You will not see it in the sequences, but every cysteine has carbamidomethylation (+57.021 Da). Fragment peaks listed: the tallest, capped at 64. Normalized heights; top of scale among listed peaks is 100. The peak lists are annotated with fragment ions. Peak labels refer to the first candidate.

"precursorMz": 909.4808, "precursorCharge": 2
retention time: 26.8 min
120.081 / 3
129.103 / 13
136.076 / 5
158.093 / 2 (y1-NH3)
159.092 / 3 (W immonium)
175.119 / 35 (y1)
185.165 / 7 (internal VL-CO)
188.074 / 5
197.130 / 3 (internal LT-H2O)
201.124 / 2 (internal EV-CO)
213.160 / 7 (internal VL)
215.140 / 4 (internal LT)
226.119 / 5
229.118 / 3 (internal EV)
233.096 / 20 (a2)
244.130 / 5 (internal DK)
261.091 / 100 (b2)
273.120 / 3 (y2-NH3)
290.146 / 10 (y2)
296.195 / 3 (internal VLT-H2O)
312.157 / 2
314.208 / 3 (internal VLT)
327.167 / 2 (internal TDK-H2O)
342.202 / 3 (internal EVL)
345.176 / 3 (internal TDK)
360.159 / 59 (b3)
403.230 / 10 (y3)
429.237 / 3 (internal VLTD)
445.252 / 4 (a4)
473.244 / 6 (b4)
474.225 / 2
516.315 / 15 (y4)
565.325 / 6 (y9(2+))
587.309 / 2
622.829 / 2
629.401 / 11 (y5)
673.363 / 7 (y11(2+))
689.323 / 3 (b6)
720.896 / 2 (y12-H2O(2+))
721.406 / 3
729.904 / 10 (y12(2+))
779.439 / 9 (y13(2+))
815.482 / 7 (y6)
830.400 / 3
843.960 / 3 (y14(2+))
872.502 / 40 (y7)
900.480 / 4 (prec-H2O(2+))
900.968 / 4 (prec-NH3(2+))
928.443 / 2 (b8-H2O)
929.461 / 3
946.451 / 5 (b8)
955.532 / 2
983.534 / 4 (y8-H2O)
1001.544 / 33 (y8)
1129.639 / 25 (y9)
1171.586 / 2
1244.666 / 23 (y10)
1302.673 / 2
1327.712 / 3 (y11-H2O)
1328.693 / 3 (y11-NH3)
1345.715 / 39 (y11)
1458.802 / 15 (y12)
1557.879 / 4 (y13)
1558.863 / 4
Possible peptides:
- MEVLTDKEGWILIDR (99%)
Modified residues: none | Calculated mass: 1816.9393 Da | Mass error: +4.2 ppm | Backbone bonds with an ion: 14 of 14 | Observed mass: 1816.947 Da | Order not fixed by the main ion series: none

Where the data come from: The sample derives from Homo sapiens. Sample conditions: strain: MHCC97H; material: cells; genotype: overexpression of Myc-tagged TNFAIP1; treatment: anti-Myc co-immunoprecipitation; extract: anti-Myc pull-down, in-gel tryptic digest. Enzyme used for proteolysis: trypsin. Spectra from Q Exactive HF-X, fragmentation method HCD.